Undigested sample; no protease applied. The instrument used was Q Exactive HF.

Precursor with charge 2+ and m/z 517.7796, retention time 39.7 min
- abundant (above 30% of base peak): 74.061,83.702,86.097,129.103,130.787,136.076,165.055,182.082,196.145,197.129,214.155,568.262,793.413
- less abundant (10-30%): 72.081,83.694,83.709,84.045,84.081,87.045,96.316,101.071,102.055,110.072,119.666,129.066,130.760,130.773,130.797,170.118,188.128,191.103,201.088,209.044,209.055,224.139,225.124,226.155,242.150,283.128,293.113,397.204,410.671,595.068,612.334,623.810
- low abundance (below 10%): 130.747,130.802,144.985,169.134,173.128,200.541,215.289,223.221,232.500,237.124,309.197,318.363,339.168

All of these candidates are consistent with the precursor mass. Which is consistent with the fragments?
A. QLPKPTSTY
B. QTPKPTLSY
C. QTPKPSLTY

Pick A, QLPKPTSTY. Looking at matched b and y ions, we get 6 for A, 1 for B and 2 for C.

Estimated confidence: high
Peak identities: immonium T 74.061, immonium Q-NH3 84.045, immonium K-NH3 84.081, immonium L/I 86.097, a1 101.071, immonium Y 136.076, y1 182.082, a2 214.155, b2-H2O 224.139, b2-NH3 225.124, b2 242.150, y2 283.128, y7++ 397.204, y5 568.262, PKPTST internal 612.334, y7 793.413